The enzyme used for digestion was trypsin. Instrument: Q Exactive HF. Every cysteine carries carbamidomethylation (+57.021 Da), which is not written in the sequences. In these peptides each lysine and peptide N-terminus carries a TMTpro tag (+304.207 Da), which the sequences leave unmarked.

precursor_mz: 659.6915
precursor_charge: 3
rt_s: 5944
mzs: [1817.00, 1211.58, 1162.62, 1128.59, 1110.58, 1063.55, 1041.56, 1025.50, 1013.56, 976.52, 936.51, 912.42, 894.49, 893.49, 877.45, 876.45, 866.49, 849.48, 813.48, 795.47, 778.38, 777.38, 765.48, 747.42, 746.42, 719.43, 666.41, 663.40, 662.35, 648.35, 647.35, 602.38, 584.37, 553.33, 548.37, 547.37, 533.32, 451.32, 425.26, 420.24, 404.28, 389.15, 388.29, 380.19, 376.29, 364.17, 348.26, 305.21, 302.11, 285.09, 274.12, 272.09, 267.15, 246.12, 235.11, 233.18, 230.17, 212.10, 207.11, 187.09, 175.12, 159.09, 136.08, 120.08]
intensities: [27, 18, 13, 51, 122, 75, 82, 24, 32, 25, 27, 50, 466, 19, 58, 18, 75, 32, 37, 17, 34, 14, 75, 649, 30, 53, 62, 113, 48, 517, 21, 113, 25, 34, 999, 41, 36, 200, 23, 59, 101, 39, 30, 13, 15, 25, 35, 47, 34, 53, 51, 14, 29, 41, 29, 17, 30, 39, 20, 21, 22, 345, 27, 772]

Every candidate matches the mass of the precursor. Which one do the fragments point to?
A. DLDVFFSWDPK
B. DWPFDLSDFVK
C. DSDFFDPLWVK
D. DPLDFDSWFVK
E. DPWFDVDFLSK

(A)

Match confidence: confident, 99%
Peak annotations: 548.37 [y2+], 120.08 [immonium F], 747.42 [b4+], 648.35 [b3+], 894.49 [b5+], 159.09 [immonium W], 451.32 [y1+], 1110.58 [b7-H2O+], 663.40 [y3+], 1041.56 [b6+], 866.49 [a5+], 420.24 [b1+], 719.43 [a4+], 1128.59 [b7+], 274.12 [int. SW], 305.21 [intact tag], 246.12 [int. SW-CO], 389.15 [int. SWD], 533.32 [b2+], 302.11 [int. WD], 849.48 [y4+], 1013.56 [a6+], 235.11 [int. FS], 936.51 [y5+], 207.11 [int. FS-CO]